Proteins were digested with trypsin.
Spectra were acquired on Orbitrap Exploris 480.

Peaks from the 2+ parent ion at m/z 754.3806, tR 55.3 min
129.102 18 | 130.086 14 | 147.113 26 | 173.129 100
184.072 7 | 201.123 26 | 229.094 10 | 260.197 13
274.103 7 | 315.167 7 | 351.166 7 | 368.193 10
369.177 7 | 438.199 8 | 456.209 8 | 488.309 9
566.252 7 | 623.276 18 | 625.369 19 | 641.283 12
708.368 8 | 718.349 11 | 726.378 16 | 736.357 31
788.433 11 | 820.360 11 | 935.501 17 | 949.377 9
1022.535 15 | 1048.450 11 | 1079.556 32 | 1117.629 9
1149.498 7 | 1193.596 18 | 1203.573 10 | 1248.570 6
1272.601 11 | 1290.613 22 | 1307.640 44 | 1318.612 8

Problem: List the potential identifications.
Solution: SINNGSFYHEVIK
Estimated confidence: high, 99%

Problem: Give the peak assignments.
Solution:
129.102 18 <y1-H2O> | 130.086 14 <y1-NH3> | 147.113 26 <y1> | 173.129 100 <a2>
184.072 7 <n/a> | 201.123 26 <b2> | 229.094 10 <internal NN> | 260.197 13 <y2>
274.103 7 <n/a> | 315.167 7 <b3> | 351.166 7 <n/a> | 368.193 10 <n/a>
369.177 7 <n/a> | 438.199 8 <n/a> | 456.209 8 <n/a> | 488.309 9 <y4>
566.252 7 <b10-H2O++> | 623.276 18 <n/a> | 625.369 19 <y5> | 641.283 12 <n/a>
708.368 8 <n/a> | 718.349 11 <n/a> | 726.378 16 <n/a> | 736.357 31 <n/a>
788.433 11 <y6> | 820.360 11 <n/a> | 935.501 17 <y7> | 949.377 9 <n/a>
1022.535 15 <y8> | 1048.450 11 <n/a> | 1079.556 32 <y9> | 1117.629 9 <n/a>
1149.498 7 <b10> | 1193.596 18 <y10> | 1203.573 10 <n/a> | 1248.570 6 <b11>
1272.601 11 <n/a> | 1290.613 22 <y11-NH3> | 1307.640 44 <y11> | 1318.612 8 <n/a>

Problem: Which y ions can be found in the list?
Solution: y1, y2, y4, y5, y6, y7, y8, y9, y10 and y11.

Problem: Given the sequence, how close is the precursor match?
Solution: The computed m/z is 754.3806; the error is therefore 0.0 ppm.